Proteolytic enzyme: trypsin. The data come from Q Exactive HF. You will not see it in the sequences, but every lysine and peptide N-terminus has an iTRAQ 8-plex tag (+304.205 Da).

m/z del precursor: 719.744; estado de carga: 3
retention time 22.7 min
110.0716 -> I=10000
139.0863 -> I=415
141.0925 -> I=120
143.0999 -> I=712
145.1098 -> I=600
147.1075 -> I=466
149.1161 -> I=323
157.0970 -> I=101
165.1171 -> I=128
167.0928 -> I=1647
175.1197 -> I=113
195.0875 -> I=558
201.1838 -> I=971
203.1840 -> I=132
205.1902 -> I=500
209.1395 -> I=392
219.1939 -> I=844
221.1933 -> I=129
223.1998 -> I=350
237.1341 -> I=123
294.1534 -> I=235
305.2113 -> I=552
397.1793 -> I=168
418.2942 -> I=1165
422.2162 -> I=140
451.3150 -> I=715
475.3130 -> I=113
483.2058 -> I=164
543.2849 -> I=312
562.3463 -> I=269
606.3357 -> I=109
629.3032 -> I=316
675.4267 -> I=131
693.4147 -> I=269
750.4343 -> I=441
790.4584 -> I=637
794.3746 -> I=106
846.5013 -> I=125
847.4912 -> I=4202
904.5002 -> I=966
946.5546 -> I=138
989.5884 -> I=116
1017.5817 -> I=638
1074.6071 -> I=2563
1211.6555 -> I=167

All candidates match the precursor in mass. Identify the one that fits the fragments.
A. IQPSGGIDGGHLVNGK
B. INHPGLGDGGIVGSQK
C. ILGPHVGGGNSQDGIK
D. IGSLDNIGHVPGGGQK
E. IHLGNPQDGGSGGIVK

Final answer: D, IGSLDNIGHVPGGGQK. The counts of b and y ions that match are 2 for A, 2 for B, 2 for C, 15 for D and 2 for E.

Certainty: 99%
Identified fragments: 451.3150 y1 | 693.4147 y4 | 750.4343 y5 | 847.4912 y6 | 946.5546 y7 | 418.2942 b1 | 475.3130 b2 | 562.3463 b3 | 675.4267 b4 | 790.4584 b5 | 904.5002 b6 | 1017.5817 b7 | 1074.6071 b8 | 1211.6555 b9 | 606.3357 b9^2 | 989.5884 a7 | 167.0928 int. GH-CO | 195.0875 int. GH | 209.1395 int. HV-CO | 237.1341 int. HV | 294.1534 int. GHV | 397.1793 int. PGGGQ | 110.0716 imm. H | 305.2113 cleaved tag